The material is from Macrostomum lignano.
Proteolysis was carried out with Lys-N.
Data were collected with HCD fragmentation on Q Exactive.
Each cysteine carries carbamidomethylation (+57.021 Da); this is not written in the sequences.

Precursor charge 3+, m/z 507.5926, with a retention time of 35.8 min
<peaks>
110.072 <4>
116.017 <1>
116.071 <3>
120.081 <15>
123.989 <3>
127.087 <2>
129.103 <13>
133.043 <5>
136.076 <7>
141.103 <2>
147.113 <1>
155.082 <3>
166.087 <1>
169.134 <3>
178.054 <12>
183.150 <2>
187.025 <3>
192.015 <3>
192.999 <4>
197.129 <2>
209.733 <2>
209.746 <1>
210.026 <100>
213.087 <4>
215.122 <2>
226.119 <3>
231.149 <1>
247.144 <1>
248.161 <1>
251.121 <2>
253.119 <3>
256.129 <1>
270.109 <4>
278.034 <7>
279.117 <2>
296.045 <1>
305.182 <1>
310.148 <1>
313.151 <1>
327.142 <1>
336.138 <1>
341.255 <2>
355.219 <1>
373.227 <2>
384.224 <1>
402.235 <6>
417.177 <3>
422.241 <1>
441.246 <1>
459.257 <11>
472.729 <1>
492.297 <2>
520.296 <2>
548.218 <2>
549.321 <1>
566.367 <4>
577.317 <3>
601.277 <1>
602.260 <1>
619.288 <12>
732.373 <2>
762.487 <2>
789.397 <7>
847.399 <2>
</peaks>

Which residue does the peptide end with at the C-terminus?
That is lysine (K).

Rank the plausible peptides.
KIMFGPDICGPGTK
Probability: 0.99
Close rivals: none

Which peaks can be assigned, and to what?
116.07	y(2)-NH3++
120.08	imm F
129.10	y(1)-H2O+
133.04	imm C(cam)
147.11	y(1)+
248.16	y(2)+
256.13	internal PGT
270.11	internal GPD
305.18	y(3)+
310.15	y(6)++
313.15	internal GPGT
336.14	internal MFG
355.22	b(3)-H2O+
373.23	b(3)+
384.22	y(4)-H2O+
402.24	y(4)+
417.18	internal FGPD
441.25	y(5)-H2O+
459.26	y(5)+
472.73	y(9)++
520.30	b(4)+
549.32	a(5)+
577.32	b(5)+
601.28	y(6)-H2O+
602.26	y(6)-NH3+
619.29	y(6)+
732.37	y(7)+
789.40	b(7)+
847.40	y(8)+